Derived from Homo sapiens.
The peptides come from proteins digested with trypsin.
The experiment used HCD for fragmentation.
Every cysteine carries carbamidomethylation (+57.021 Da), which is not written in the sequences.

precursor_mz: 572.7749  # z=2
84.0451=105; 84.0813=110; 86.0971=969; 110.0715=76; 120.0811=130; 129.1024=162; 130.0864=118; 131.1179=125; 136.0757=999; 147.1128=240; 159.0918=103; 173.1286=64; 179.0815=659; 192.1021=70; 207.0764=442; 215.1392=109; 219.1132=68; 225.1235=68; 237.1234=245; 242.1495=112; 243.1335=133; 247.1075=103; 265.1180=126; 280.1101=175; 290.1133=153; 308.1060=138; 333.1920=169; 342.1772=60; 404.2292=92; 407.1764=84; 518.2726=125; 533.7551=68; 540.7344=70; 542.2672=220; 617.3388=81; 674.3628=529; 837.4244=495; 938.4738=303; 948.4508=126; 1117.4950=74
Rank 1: [+43.0058]-YTYGVNAWK - 99%
Mods: carbamylation on the N-terminus
Elemental formula: C54H73N13O15
Monoisotopic mass: 1143.5349 Da
Precursor error: +0.3 ppm
Protein: Zinc finger MYM-type protein 2 (ZMYM2, Q9UBW7)
Organism: Homo sapiens
Order taken from the database: none
Peak identities:
84.0451=105 unassigned; 84.0813=110 immonium K-NH3; 86.0971=969 unassigned; 110.0715=76 unassigned; 120.0811=130 unassigned; 129.1024=162 y1-H2O; 130.0864=118 y1-NH3; 131.1179=125 unassigned; 136.0757=999 immonium Y; 147.1128=240 y1; 159.0918=103 immonium W; 173.1286=64 unassigned; 179.0815=659 a1; 192.1021=70 unassigned; 207.0764=442 b1; 215.1392=109 unassigned; 219.1132=68 unassigned; 225.1235=68 unassigned; 237.1234=245 int TY-CO; 242.1495=112 unassigned; 243.1335=133 unassigned; 247.1075=103 int TY-H2O; 265.1180=126 int TY; 280.1101=175 unassigned; 290.1133=153 b2-H2O; 308.1060=138 unassigned; 333.1920=169 y2; 342.1772=60 int GVNA; 404.2292=92 y3; 407.1764=84 unassigned; 518.2726=125 y4; 533.7551=68 unassigned; 540.7344=70 unassigned; 542.2672=220 unassigned; 617.3388=81 y5; 674.3628=529 y6; 837.4244=495 y7; 938.4738=303 y8; 948.4508=126 unassigned; 1117.4950=74 unassigned